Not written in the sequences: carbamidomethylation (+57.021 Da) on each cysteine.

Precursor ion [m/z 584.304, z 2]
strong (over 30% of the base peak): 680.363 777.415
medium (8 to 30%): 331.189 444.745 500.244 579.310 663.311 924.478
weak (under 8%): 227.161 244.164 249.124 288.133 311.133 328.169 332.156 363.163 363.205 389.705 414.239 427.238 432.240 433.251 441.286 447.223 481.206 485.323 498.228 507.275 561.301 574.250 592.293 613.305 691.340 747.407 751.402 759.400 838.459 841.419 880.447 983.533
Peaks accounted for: 777.415: y7; 680.363: y6; 924.478: y8; 579.310: y5; 331.189: y3; 561.301: y5-H2O; 249.124: internal-TF; 414.239: y4-H2O; 759.400: y7-H2O; 447.223: internal-PTFT; 432.240: y4; 244.164: y2
Possible identities:
#1 GSVFPTFTSPK, 99%
Bond coverage: 7 of 10 | Protein: Sperm-associated microtubule inner protein 4 (Spmip4, Q9D5Y0) | Position in protein: 157-167 | Taxon: Mus musculus

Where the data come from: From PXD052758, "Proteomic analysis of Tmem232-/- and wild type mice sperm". The analysed material came from Mus musculus. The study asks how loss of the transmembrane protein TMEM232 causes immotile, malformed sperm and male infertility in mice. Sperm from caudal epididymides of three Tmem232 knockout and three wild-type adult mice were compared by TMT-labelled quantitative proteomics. Sample details: material: sperm from caudal epididymis; time: 8 weeks old; multiplexed genotypes: Tmem232 knockout and wild type. Peptides were generated by digestion with trypsin. Mass spectrometer used: timsTOF Pro. Charge deconvolution was applied to those fragments whose charge was readable.